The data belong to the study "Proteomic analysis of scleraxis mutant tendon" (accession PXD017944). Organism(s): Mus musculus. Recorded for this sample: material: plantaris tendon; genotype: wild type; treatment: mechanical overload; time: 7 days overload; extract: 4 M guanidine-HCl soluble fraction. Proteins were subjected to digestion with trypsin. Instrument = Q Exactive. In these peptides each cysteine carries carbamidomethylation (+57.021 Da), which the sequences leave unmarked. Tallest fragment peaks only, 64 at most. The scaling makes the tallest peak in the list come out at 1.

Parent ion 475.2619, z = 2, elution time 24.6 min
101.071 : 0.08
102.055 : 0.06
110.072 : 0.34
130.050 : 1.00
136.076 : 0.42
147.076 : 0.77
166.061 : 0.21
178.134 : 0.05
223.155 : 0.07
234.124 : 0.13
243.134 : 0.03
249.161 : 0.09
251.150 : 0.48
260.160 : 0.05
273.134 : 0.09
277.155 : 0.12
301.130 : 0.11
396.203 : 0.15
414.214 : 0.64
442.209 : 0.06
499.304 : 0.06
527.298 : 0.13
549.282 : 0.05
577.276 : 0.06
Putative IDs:
* IHYLYLQ (98%)
Molecular formula: C47H68N10O11 | Theoretical neutral mass: 948.5069 Da | Precursor error: +2.5 ppm | Share of listed intensity explained: 89% | Bond coverage: 5 of 6 | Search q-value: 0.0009 | Protein: Prolargin (Prelp, Q9JK53) | Protein positions: 100-106 | Protein's organism: Mus musculus | Neutral mass: 948.509 Da | Specificity: one end was not made by the enzyme | Residues the ladder does not order: I1-H2
Peak annotations:
| m/z | ion |
|---|---|
| 147.076 | y1 |
| 260.160 | y2 |
| 251.150 | b2 |
| 414.214 | b3 |
| 527.298 | b4 |
| 130.050 | y1-NH3 |
| 243.134 | y2-NH3 |
| 396.203 | b3-H2O |
| 223.155 | a2 |
| 499.304 | a4 |
| 249.161 | internal YL-CO |
| 273.134 | internal HY-CO |
| 277.155 | internal YL |
| 301.130 | internal HY |
| 577.276 | internal HYLY |
| 101.071 | immonium Q |
| 110.072 | immonium H |
| 136.076 | immonium Y |